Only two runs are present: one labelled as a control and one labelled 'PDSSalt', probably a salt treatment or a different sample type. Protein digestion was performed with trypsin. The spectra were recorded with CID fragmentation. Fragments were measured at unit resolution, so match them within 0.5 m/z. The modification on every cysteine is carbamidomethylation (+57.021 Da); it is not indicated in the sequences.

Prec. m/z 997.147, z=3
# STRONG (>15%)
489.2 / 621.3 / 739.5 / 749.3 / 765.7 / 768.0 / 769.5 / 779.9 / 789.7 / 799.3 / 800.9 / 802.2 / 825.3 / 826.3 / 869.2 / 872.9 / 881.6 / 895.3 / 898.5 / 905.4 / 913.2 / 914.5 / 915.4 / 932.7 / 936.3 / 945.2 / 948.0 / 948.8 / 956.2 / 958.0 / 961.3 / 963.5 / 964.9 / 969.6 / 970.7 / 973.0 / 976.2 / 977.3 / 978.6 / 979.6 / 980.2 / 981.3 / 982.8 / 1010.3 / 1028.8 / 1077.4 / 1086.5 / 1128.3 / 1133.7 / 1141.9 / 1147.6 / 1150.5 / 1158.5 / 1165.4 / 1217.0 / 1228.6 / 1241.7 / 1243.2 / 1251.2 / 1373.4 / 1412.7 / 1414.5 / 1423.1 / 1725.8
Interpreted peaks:
489.2,y4
802.2,y7
915.4,y8
1147.6,y10
789.7,y14 2+
1373.4,y26 2+
1128.3,b11
1241.7,b12
1412.7,b14
1251.2,b24 2+
898.5,y8-NH3
913.2,b18-H2O 2+
963.5,b19-H2O 2+
Putative peptide: LMN(deam)GDNTGPINIGNPGEFTMLELAENVK
Reliability: 60%
Alternatives: LMNGDN(deam)TGPINIGNPGEFTMLELAENVK (10%); LMNGDNTGPIN(deam)IGNPGEFTMLELAENVK (10%)
Positional isomers that this scan does not fully resolve.
Neutral mass: 2988.419 Da